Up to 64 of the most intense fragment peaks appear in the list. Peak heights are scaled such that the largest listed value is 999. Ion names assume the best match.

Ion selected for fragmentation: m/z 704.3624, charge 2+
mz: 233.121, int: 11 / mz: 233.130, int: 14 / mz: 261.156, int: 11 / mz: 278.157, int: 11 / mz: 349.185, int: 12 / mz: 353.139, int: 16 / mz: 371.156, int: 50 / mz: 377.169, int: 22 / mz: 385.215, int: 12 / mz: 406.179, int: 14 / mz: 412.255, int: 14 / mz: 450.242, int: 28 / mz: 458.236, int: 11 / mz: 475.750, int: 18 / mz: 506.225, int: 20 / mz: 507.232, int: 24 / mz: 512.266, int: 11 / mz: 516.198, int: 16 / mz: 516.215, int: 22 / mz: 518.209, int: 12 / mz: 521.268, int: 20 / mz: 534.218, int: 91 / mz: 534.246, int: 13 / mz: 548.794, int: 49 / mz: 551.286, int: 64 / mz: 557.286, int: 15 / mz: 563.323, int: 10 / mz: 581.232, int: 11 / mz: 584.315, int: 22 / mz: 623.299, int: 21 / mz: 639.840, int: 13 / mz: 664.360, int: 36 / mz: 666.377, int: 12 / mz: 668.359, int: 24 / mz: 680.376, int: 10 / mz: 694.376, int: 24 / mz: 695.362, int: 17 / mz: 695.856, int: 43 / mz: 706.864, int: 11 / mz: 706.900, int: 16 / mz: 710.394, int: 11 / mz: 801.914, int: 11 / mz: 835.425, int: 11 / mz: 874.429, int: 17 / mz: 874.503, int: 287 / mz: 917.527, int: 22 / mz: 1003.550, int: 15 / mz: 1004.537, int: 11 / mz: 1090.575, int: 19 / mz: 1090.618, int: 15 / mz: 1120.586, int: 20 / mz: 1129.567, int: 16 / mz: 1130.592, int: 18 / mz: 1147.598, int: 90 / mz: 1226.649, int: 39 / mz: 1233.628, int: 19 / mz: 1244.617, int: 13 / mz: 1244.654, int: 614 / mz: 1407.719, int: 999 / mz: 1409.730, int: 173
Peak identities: 278.157 = y2 +MK | 349.185 = y3 +A | 450.242 = y4 +T | 551.286 = y5 +T | 664.360 = y6 +L | 874.503 = y8 +PL | 1003.550 = y9 +E | 1090.575 = y10 +S | 1147.598 = y11 +G | 1244.654 = y12 +P | 534.218 = b5 | 1130.592 = b11 | 1226.649 = y12-H2O | 516.215 = b5-H2O | 233.130 = a2 | 506.225 = a5 | 695.362 = parent-H2O++ | 695.856 = parent-NH3++ | 1407.719 = parent | 371.156 = int. PGSE
Candidates: {"YPGSEPLLTTAMK": "99%"}
Formula: C63H102N14O20S
Calculated monoisotopic mass: 1406.7116 Da
Error: -0.9 ppm
Intensity explained: 76%
Cleavages seen: 10 of 12
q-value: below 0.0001
Taxon: Caulobacter vibrioides
Measured neutral mass: 1406.710 Da
Residues whose order the peaks leave open: P6-L7, M12-K13

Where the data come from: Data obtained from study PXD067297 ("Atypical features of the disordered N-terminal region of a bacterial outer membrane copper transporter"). The sample analysed here came from Caulobacter vibrioides NA1000. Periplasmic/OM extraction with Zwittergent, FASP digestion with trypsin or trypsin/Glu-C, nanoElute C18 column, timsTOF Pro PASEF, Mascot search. The sample: strain: NA1000; medium: PYE. Protease used: trypsin. For these measurements the instrument was timsTOF Pro.